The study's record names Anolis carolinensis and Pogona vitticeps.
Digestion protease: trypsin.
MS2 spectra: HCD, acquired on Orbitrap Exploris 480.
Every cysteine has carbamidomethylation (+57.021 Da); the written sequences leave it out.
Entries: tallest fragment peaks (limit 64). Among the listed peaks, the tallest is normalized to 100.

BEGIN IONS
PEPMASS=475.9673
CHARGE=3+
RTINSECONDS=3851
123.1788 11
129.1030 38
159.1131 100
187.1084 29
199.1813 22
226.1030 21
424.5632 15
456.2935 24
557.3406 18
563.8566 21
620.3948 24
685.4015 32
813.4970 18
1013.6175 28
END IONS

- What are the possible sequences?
    SVLISLKQTPLAR	0.99

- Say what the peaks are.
  456.2935	y4
557.3406	y5
685.4015	y6
813.4970	y7
1013.6175	y9
563.8566	y10^2
620.3948	y11^2
187.1084	b2
159.1131	a2

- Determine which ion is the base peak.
  m/z 159.1131 is identified as a2, representing the first 2 residues (SV), charge 1+, minus CO.